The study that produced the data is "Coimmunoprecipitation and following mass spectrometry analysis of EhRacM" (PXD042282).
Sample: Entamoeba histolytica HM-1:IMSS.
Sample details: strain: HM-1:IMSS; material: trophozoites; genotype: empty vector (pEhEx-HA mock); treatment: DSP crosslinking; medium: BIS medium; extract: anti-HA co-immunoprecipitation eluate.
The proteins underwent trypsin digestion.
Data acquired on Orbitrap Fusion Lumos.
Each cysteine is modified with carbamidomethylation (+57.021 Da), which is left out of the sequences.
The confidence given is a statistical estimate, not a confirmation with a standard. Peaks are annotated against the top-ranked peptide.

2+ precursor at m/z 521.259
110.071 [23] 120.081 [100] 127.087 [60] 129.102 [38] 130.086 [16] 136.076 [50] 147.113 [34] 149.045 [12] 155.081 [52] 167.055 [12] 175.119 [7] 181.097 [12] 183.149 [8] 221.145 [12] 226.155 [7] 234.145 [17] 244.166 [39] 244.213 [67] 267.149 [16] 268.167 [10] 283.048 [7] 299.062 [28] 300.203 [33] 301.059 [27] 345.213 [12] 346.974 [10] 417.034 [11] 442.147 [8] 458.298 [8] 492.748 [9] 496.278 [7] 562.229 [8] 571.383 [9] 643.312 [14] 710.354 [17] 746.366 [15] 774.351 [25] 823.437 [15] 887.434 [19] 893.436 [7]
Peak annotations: 127.09 [a2], 155.08 [b2], 136.08 [Imm-Y], 129.10 [y1-H2O], 147.11 [y1], 774.35 [y6], 887.43 [y7], 234.15 [y2], 710.35 [y6-CH4SO], 130.09 [y1-NH3], 823.44 [y7-CH4SO], 643.31 [y5], 268.17 [b3], 492.75 [y8 2+], 442.15 [internal MM[Oxidation]Y], 496.28 [y4]
ID: GPLMM[Oxidation]YVSK [confident]
PTMs: oxidation on M5 | Elemental formula: C46H76N10O13S2 | Explained intensity: 44% | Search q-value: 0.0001 | Measured neutral mass: 1040.503 Da